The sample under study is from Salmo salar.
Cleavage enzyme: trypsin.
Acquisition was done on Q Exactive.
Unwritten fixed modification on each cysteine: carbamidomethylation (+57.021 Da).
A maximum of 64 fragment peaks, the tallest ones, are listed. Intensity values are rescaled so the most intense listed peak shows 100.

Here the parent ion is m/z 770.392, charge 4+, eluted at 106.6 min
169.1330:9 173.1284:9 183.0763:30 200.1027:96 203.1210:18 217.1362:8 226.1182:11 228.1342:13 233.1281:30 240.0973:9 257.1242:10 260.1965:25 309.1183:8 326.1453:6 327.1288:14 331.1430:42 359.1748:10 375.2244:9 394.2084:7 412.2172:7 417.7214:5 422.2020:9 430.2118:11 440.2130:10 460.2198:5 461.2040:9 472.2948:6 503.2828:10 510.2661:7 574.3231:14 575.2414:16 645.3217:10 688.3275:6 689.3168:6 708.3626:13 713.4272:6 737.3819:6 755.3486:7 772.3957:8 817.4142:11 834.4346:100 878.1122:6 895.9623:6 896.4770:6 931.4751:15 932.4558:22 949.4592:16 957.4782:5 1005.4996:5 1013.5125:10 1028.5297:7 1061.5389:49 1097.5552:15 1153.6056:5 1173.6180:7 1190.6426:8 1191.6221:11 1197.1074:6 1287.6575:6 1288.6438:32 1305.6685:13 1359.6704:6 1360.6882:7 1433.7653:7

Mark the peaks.
260.1965: y2 +LK; 375.2244: y3 +D; 503.2828: y4 +Q; 574.3231: y5 +A; 737.3819: y6 +Y; 834.4346: y7 +P; 417.7214: y7^2; 949.4592: y8 +D; 1190.6426: y10 +KL; 1305.6685: y11 +D; 1433.7653: y12 +K; 895.9623: y15^2 +EDL; 931.4751: y16^2 +A; 1061.5389: y18^2 +PY; 1153.6056: y20^2 +LA; 1197.1074: y21^2 +S; 200.1027: b2 +AQ; 331.1430: b3 +M; 430.2118: b4 +V; 957.4782: b9; 1288.6438: b12 +PYA; 817.4142: y7-17; 1173.6180: y10-17; 1287.6575: y11-18; 183.0763: b2-17; 755.3486: b7-18; 228.1342: VQ internal; 257.1242: QQ internal; 359.1748: QMV internal; 460.2198: PYAQ internal; 461.2040: PYAE internal; 688.3275: PYAQDL internal; 689.3168: PYAEDL internal

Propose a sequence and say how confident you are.
AQMVQQSLAPYAEDLKDKLDPYAQDLK, near certain, 99%

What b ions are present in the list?
b2, b3, b4, b9 and b12.